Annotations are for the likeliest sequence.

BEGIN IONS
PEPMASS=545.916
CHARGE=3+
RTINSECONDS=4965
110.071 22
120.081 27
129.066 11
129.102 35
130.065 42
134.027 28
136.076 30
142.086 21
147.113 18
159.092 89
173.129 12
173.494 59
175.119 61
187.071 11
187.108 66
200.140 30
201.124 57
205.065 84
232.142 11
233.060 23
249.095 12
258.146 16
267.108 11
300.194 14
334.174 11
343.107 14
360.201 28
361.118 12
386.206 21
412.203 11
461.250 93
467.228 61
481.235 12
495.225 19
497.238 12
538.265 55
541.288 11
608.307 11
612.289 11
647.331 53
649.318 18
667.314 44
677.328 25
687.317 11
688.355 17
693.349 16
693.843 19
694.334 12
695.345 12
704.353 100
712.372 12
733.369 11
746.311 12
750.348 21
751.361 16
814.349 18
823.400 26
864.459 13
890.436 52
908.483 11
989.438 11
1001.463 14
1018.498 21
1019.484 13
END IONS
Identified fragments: a1 = 134.027, imm W = 159.092, y1 = 175.119, a2 = 205.065, y2 = 232.142, b2 = 233.060, internal AK(cm) = 258.146, b3-H2O = 343.107, y3 = 360.201, b3 = 361.118, internal QAK(cm) = 386.206, y4 = 461.250, y5 = 647.331, y6-NH3 = 687.317, y11-H2O^2+ = 693.349, y11-NH3^2+ = 693.843, y6 = 704.353, b6 = 746.311, y7 = 890.436, b8 = 989.438, y8-NH3 = 1001.463, y8 = 1018.498
Leading candidate: C(cm)AQAK(cm)QWGWTQGR (75%) or another sequence or form (25%)
Neutral mass: 1634.726 Da

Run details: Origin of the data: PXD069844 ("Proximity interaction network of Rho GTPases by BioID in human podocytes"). Species sampled: Homo sapiens. The sample: material: immortalized podocytes, streptavidin pulldown; treatment: BioID bait Cdc42; genotype: wild type. The enzyme used for digestion was trypsin. Data were collected on Orbitrap Fusion.